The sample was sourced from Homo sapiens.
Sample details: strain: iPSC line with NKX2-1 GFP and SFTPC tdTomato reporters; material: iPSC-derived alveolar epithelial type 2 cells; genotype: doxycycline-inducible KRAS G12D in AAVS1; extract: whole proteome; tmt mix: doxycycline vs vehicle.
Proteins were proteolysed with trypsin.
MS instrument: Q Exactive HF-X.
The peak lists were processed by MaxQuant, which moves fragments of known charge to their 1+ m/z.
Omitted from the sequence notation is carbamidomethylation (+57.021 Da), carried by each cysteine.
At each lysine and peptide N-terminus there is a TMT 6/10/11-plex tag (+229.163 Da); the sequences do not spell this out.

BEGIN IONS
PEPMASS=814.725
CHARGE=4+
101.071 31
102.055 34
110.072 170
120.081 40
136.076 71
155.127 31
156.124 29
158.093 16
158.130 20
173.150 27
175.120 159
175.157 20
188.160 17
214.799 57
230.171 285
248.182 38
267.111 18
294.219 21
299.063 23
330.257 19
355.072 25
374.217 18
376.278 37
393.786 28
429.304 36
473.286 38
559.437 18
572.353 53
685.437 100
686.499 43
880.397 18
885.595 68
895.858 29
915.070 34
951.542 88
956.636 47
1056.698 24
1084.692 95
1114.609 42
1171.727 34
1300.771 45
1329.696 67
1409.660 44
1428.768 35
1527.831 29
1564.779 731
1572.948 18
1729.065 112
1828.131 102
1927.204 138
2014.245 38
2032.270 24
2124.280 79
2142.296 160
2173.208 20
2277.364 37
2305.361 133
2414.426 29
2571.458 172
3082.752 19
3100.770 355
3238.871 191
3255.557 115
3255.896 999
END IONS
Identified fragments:
y_1+ 175.120
y_3+ 374.217
y_4+ 473.286
y_5+ 572.353
y_6+ 685.437
y_8+ 951.542
y_9+ 1114.609
y_11+ 1329.696
y_12+ 1428.768
y_13+ 1527.831
b_1++ 294.219
b_2+ 686.499
b_4+ 885.595
b_5+ 956.636
b_6+ 1084.692
b_7+ 1171.727
b_8+ 1300.771
b_10+ 1729.065
b_11+ 1828.131
b_12+ 1927.204
b_13+ 2014.245
b_14+ 2142.296
b_15+ 2305.361
b_17+ 2571.458
y_1-NH3+ 158.093
b_14-H2O+ 2124.280
a_1+ 559.437
a_6+ 1056.698
a_15+ 2277.364
parent+ 3255.896
imm(Q) 101.071
imm(E) 102.055
imm(H) 110.072
imm(Y) 136.076
tag ion 230.171
Leading candidate: KVQAAQSEAKVVSQYHELVVQAR (prob. 0.99)
Calculated mass: 3254.8708 Da
Matched intensity: 63%
Bonds covered: 18 of 22
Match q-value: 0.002
Source protein: MICOS complex subunit MIC60 (IMMT, Q16891)
Neutral mass: 3254.871 Da